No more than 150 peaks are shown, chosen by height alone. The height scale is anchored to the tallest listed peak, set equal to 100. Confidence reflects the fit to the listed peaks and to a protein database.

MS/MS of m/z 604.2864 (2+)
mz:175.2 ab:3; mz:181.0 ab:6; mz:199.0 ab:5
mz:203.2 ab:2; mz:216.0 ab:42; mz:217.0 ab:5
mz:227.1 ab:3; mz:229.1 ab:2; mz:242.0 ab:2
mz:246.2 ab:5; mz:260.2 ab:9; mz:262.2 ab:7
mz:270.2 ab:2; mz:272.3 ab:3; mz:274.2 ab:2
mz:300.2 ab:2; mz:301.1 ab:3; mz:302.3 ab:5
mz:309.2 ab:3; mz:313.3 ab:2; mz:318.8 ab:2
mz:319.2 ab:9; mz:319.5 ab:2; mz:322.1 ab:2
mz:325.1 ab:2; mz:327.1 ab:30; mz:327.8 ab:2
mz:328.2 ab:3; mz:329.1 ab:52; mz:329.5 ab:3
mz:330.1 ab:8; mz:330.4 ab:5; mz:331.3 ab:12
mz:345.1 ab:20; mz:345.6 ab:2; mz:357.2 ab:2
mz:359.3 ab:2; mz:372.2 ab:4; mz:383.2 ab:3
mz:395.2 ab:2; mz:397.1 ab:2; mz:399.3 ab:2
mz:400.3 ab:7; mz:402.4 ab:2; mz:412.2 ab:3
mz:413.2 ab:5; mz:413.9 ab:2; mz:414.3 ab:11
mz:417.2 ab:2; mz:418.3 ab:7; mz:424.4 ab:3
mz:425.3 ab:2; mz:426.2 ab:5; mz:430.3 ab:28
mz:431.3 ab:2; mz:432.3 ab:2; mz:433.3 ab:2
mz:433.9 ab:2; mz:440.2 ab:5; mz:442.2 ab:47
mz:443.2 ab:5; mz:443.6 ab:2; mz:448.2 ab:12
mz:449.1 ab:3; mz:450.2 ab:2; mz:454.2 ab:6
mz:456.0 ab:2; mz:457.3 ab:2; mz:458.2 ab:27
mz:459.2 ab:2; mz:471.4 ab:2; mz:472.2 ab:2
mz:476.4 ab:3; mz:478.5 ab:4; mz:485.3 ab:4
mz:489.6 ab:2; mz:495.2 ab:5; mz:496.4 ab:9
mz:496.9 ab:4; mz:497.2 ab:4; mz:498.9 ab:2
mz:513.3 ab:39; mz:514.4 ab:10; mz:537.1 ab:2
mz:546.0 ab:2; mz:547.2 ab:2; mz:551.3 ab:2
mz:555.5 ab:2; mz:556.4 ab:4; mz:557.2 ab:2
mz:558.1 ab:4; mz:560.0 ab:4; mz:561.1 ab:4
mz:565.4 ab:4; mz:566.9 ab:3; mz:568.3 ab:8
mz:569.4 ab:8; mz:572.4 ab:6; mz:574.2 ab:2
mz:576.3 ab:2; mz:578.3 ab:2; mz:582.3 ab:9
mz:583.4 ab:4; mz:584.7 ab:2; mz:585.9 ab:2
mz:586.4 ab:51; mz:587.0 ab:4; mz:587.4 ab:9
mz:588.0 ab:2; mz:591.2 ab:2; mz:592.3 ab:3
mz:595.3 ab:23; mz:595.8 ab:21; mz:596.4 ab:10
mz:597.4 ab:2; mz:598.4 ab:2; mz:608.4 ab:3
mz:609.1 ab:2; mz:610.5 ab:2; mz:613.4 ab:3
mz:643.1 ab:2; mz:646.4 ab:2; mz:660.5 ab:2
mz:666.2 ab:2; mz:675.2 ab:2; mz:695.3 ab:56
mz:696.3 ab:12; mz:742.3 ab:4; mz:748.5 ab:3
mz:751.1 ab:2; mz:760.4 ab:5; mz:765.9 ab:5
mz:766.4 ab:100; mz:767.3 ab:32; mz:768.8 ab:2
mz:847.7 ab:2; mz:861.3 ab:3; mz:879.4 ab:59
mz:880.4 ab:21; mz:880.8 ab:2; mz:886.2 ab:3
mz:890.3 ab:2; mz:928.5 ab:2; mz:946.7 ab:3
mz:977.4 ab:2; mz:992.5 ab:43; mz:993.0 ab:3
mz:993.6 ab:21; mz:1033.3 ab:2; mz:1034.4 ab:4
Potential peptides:
  SQLIASC(+57.02)EGSR, 0.99
Elemental formula: C47H82N16O19S; Theoretical neutral mass: 1206.5663 Da; Precursor mass error: -6.7 ppm; Bond coverage: 7 of 10; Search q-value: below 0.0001; Protein's organism: Prymnesium parvum; Precursor neutral mass: 1206.558 Da
Labelled peaks: y2 at 262.2; y3 at 319.2; y4 at 448.2; y6 at 695.3; y7 at 766.4; y8 at 879.4; y9 at 992.5; b2 at 216.0; b3 at 329.1; b4 at 442.2; b5 at 513.3; b7 at 760.4; y4-18 at 430.3; b2-17 at 199.0; b6-18 at 582.3; b9-18 at 928.5; a4 at 414.3; precursor-18^2+ at 595.3; y4-18 M+1 at 431.3; b4 M+1 at 443.2; y4 M+1 at 449.1; b5 M+1 at 514.4; y6 M+1 at 696.3; y7 M+1 at 767.3; y8 M+1 at 880.4

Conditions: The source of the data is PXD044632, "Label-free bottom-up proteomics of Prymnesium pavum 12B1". In terms of species, the sample is from Prymnesium parvum. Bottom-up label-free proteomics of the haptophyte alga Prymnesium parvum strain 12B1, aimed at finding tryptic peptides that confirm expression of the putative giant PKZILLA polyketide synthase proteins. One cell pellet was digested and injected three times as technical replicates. The enzyme used for digestion was trypsin. The measurements used Orbitrap Fusion as the mass spectrometer and CID for fragmentation. Expect fragment mass errors of up to 0.5 m/z.